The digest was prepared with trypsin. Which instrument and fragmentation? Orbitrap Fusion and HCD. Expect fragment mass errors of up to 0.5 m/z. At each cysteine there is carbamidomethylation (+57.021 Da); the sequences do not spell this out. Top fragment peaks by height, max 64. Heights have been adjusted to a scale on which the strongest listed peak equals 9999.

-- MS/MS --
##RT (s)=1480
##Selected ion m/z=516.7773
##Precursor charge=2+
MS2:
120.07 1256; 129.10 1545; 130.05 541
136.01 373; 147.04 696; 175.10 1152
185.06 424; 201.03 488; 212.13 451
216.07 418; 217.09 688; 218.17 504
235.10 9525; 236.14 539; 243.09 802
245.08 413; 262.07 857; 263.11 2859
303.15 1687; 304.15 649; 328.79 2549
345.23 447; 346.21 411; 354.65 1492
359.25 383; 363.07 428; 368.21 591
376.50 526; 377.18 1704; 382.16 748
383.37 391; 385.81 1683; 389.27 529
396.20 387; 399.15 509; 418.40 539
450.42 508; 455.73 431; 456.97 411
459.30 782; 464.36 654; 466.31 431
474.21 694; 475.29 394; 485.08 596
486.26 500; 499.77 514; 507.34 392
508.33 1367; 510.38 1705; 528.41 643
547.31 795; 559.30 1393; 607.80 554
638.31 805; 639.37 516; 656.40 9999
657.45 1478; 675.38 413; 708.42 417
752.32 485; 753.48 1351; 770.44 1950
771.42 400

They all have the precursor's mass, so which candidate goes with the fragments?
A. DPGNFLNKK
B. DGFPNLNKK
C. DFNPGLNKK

C, DFNPGLNKK. Matching b and y ions: 4 for A, 3 for B and 11 for C.

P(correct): 99%
Ions assigned:
* 656.40 = y6
* 235.10 = a2
* 263.11 = b2
* 328.79 = y6++
* 770.44 = y7
* 377.18 = b3
* 385.81 = y7++
* 129.10 = y1-H2O
* 657.45 = y6 isotope
* 559.30 = y5
* 753.48 = y7-NH3
* 120.07 = immonium F
* 147.04 = y1
* 474.21 = b4
* 389.27 = y3
* 245.08 = b2-H2O
* 771.42 = y7 isotope